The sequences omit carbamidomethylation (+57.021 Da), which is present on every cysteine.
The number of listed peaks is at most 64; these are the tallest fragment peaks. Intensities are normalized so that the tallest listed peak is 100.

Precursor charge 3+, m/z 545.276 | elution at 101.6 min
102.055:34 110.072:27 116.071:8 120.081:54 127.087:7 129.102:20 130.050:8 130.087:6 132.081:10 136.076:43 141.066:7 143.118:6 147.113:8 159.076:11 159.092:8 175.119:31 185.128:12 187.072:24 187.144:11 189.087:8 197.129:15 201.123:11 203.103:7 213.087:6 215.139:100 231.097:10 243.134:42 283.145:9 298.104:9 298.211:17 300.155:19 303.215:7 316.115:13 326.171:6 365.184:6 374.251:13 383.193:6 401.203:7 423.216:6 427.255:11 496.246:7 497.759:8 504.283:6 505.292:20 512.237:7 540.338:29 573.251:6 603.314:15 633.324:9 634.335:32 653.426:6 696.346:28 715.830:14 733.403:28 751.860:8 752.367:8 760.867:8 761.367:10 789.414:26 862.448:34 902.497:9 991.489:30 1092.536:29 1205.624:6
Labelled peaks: y1 at 175.119, y2 at 303.215, y3 at 374.251, y4 at 505.292, y5 at 634.335, y6 at 733.403, y7 at 862.448, y8 at 991.489, y8^2 at 496.246, y9 at 1092.536, y10 at 1205.624, y10^2 at 603.314, y12^2 at 696.346, y13^2 at 760.867, b2 at 243.134, b3 at 300.155, y7-17^2 at 423.216, y13-18^2 at 751.860, a2 at 215.139, internal EG-28 at 159.076, internal EG at 187.072, internal TE-28 at 203.103, internal TE-18 at 213.087, internal TE at 231.097, internal EGE-18 at 298.104, internal EGE at 316.115, internal GELT at 401.203, imm E at 102.055, y13-18^2 iso1 at 752.367, y13^2 iso1 at 761.367
Plausible peptides:
1. LEGELTEEVEMAKR: 0.99
Mods: none
Molecular formula: C68H116N18O26S
Share of listed intensity explained: 57%
Cleavages seen: 13 of 13

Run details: organism=Homo sapiens. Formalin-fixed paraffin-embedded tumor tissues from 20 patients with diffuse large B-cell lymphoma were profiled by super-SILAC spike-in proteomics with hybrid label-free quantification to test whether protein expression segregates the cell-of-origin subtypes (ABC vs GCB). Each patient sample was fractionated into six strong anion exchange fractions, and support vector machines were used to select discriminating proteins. Conditions of this sample: material: formalin-fixed paraffin-embedded tumor tissue; clinical group: diffuse large B-cell lymphoma; mixed: patient tumor and super-SILAC cell line standard; extract: tryptic peptides, strong anion exchange fractionation. Digestion of the proteins employed trypsin. Fragmented using HCD.